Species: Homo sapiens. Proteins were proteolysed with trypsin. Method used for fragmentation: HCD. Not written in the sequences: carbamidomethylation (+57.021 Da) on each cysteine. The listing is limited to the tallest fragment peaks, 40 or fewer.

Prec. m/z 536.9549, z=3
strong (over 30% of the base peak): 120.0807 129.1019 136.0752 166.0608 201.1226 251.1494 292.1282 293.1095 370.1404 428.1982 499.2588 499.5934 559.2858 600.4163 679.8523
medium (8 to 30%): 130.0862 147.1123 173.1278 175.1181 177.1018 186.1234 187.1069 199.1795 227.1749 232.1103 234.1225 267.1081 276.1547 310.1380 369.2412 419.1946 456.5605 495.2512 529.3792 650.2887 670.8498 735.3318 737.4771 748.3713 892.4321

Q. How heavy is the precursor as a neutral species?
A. Result 1607.843 Da; calc: (m/z − 1.00728) × 3.

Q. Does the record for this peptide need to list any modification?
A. No, nothing to report.

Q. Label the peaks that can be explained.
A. 147.1123 y1+, 529.3792 y4+, 600.4163 y5+, 737.4771 y6+, 369.2412 y6++, 679.8523 y11++, 499.2588 y12+++, 251.1494 b2+, 129.1019 y1-H2O+, 130.0862 y1-NH3+, 670.8498 y11-H2O++, 120.0807 imm(F), 499.5934 y12+++ iso1

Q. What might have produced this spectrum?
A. IHEEFSEHALLRK [firm, 99%]